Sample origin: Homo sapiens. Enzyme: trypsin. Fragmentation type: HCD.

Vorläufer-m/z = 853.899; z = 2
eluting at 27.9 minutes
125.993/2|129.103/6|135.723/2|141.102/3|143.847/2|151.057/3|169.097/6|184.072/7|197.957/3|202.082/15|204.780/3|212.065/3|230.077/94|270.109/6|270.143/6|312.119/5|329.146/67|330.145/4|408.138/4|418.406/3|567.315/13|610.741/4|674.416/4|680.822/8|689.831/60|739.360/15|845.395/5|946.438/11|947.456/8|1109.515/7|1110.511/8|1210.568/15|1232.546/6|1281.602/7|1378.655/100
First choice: NN[+0.9840]VPATYTYDEYKK
Conf.: 0.70
Not ruled out: N[+0.9840]NVPATYTYDEYKK, 0.30
The fragments leave the site open.
Source protein: Collagen alpha-2(VIII) chain (COL8A2, P25067) | Position in protein: 640-653 | Organism: Homo sapiens | Precursor neutral mass: 1705.783 Da
Identified fragments (first sequence): 1378.655 (y11), 230.077 (b2), 329.146 (b3), 689.831 (y11²⁺), 202.082 (a2), 1210.568 (y9), 739.360 (y12²⁺), 567.315 (y4), 1110.511 (y8 iso1), 680.822 (y11-H2O²⁺), 1109.515 (y8), 1281.602 (y10), 270.143 (internal-PAT), 129.103 (y1-H2O), 169.097 (internal-PA), 312.119 (b3-NH3), 408.138 (internal-YDE), 212.065 (b2-H2O), 141.102 (internal-PA-CO)